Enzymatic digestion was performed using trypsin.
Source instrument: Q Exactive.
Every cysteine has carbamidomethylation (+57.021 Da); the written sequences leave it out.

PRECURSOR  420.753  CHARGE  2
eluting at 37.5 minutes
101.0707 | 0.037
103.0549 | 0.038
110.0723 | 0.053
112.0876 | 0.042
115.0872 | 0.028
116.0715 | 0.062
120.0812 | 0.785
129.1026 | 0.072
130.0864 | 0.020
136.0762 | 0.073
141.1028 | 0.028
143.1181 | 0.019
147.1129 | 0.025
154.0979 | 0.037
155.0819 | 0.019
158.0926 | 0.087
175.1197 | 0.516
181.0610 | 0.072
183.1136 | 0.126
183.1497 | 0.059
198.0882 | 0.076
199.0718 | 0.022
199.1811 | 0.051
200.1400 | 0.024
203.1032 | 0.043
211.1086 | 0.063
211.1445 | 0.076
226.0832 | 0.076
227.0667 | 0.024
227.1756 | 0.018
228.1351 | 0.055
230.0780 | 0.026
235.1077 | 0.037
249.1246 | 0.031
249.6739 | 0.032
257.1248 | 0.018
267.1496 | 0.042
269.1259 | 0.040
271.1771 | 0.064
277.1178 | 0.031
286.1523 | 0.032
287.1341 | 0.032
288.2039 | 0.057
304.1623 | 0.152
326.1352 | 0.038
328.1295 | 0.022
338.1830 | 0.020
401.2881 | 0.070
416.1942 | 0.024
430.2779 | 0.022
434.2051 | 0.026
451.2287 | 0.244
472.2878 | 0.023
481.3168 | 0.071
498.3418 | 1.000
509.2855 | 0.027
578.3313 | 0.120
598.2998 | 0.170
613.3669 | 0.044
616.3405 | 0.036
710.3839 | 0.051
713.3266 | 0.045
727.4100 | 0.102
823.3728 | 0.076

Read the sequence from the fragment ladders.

Neutral mass 839.491 Da (precursor m/z 420.753, 2+).

Reading from the C-terminal end, the y series starts at water plus a proton (19.018):
y1 175.1197: +156.1019 = R
y2 288.2039: +113.0842 = L/I
y3 401.2881: +113.0842 = L/I
y4 498.3418: +97.0537 = P
y5 613.3669: +115.0251 = D
y6 727.4100: +114.0431 = N
Interval from the last y ion to the full peptide (MH+): 113.09 = L/I

This spectrum was matched to LNDPLIR, which has a computed mass of 839.487 Da. The mass differences alone cannot distinguish L from I.

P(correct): 99%
Peak annotations:
- immonium R-NH3, 112.0876
- y1-NH3, 158.0926
- y1, 175.1197
- int. PL-CO, 183.1497
- int. LI-CO, 199.1811
- a2, 200.1400
- b2-NH3, 211.1086
- int. PL, 211.1445
- int. LI, 227.1756
- b2, 228.1351
- int. ND, 230.0780
- y4++, 249.6739
- y2-NH3, 271.1771
- y2, 288.2039
- b3-NH3, 326.1352
- y3, 401.2881
- y4-NH3, 481.3168
- y4, 498.3418
- y5, 613.3669
- y6-NH3, 710.3839
- y6, 727.4100